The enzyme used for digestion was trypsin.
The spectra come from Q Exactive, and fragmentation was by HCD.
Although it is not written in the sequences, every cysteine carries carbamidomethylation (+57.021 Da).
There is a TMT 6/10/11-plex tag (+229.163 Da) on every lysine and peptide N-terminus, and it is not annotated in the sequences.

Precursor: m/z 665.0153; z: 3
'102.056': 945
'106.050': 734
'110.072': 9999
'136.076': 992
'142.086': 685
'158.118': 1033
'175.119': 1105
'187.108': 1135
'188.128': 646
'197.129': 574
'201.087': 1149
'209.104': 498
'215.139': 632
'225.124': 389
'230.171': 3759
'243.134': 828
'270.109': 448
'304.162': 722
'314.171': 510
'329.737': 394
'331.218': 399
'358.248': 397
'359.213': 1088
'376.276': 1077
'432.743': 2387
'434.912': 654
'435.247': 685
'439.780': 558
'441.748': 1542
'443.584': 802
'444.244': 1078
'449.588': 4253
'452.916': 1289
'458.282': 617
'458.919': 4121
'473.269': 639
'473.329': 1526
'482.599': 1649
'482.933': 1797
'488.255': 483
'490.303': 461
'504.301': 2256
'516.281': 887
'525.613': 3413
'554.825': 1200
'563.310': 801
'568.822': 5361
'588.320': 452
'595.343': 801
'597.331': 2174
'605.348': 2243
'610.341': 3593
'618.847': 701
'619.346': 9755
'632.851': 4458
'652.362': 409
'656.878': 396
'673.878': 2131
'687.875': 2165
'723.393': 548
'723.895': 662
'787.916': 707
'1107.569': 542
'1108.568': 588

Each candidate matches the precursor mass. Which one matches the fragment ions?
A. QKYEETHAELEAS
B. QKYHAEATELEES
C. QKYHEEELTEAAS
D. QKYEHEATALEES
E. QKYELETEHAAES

The answer is A. How many b and y ions does each candidate match? 9 for A, 3 for B, 3 for C, 5 for D and 4 for E.

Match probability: 0.99
Fragment annotation: 102.056 is imm(E), 106.050 is y1, 110.072 is imm(H), 136.076 is imm(Y), 230.171 is whole tag, 314.171 is int. AEL, 358.248 is b2 2+, 439.780 is b3 2+, 504.301 is b4 2+, 568.822 is b5 2+, 610.341 is b6-H2O 2+, 619.346 is b6 2+, 687.875 is b7 2+, 723.393 is b8 2+, 723.895 is b8 2+ 13C, 787.916 is b9 2+